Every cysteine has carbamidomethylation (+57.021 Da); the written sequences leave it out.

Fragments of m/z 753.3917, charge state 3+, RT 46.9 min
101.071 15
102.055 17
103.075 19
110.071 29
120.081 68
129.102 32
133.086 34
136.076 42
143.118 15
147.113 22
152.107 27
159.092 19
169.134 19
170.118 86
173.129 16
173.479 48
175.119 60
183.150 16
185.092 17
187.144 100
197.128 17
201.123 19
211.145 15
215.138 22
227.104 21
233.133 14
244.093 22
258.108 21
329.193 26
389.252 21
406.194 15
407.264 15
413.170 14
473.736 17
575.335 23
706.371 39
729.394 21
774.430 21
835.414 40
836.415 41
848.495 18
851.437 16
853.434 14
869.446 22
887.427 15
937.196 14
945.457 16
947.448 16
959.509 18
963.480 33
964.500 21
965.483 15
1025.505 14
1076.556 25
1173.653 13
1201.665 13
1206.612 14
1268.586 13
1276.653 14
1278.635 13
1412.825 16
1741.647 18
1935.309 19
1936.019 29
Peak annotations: 175.119 [y1 +R] | 389.252 [y2 +K[+86.0368]] | 575.335 [y3 +W] | 706.371 [y4 +M] | 835.414 [y5 +E] | 963.480 [y6 +Q] | 1076.556 [y7 +L] | 1276.653 [y9 +AE] | 215.138 [b2 +TL] | 869.446 [b10] | 945.457 [y6-H2O] | 197.128 [b2-H2O] | 851.437 [b10-H2O] | 964.500 [b11-H2O] | 187.144 [a2] | 101.071 [immonium Q] | 102.055 [immonium E] | 159.092 [immonium W] | 836.415 [y5 13C]
Peptide call: TLGTAAAGPELAELQEMWK[+86.0368]R
Confidence: probable
Not ruled out: -
Modifications: hydroxyisobutyrylation on K19 | Molecular formula: C99H160N26O32S | Monoisotopic mass: 2257.1413 Da | Precursor neutral mass: 2257.153 Da

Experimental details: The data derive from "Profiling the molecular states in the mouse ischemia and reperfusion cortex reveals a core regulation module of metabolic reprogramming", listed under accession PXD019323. The biological material was derived from Mus musculus. enzyme=trypsin. Peptides were fragmented with HCD and the spectra were recorded on Q Exactive Plus.